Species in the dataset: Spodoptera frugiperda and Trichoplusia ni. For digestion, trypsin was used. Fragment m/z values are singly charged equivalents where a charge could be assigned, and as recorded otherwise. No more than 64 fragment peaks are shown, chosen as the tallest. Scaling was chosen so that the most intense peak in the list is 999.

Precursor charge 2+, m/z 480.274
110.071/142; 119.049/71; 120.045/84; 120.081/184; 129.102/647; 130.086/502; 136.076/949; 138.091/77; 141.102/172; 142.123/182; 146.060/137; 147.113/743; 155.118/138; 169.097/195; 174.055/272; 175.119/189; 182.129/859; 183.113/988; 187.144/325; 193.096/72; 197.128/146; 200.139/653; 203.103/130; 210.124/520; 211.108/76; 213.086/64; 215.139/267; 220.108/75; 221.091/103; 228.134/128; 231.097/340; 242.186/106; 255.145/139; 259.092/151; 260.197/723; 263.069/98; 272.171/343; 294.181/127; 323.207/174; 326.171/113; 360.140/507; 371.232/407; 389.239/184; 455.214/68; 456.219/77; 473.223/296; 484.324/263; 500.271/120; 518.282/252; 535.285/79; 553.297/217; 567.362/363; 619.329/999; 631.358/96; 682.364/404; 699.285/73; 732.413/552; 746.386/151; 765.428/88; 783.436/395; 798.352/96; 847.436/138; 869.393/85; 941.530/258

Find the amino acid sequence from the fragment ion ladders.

In neutral form, the 2+ precursor at m/z 480.274 has a mass of 958.533 Da.

For the y series, read from the C-terminus and start from water plus a proton (19.018):
y1 147.113: +128.095 = K
y2 260.197: +113.084 = L/I
y3 389.239: +129.042 = E
y4 518.282: +129.043 = E
y5 619.329: +101.047 = T
y6 732.413: +113.084 = L/I
MH+ exceeds the last y ion by 227.13, corresponding to possibly A + R, or L/I + N, or Q + V (order not shown)

Together the steps give <227.13>LTEELK, with each open stretch written as its mass. Read L as L or I.

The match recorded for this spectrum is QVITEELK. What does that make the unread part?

- QV: calculated 227.127, observed 227.13
Total: 958.534 Da calculated, 958.533 Da from the precursor.

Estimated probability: 99%
Assigned peaks: 619.329 [y5] | 147.113 [y1] | 260.197 [y2] | 200.139 [a2] | 129.102 [y1-H2O] | 732.413 [y6] | 210.124 [b2-H2O] | 360.140 [internal TEE] | 130.086 [y1-NH3] | 371.232 [y3-H2O] | 473.223 [internal ITEE] | 518.282 [y4] | 553.297 [b5-H2O] | 389.239 [y3] | 323.207 [b3-H2O] | 228.134 [b2] | 500.271 [y4-H2O] | 242.186 [y2-H2O] | 211.108 [b2-NH3]